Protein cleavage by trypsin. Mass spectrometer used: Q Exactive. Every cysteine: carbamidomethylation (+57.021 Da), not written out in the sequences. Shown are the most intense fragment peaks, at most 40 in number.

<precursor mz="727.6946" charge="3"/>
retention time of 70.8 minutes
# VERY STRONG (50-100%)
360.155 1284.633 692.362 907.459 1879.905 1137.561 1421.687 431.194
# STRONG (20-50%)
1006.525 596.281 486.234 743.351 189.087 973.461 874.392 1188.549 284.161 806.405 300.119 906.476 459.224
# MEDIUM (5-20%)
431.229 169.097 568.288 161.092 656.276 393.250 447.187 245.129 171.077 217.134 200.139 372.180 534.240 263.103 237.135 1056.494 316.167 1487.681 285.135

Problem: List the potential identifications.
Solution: TSLPFDVHFMVTNPSDFVK 0.99

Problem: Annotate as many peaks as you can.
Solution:
a2 161.09
b2-H2O 171.08
b2 189.09
internal PF-CO 217.13
internal VH 237.14
internal PF 245.13
internal FD 263.10
b3-H2O 284.16
internal HF 285.14
internal PSD 300.12
internal PFD 360.16
y3 393.25
internal PSDF 447.19
internal PFDV 459.22
internal PFDVH 596.28
y6 692.36
internal PFDVHF 743.35
y7 806.41
y8 907.46
y9 1006.53
y10 1137.56
y11 1284.63
y12 1421.69
y16 1879.91

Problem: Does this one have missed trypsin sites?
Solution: None were missed.

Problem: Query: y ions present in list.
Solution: y3, y6, y7, y8, y9, y10, y11, y12 and y16.

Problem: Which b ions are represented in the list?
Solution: b2.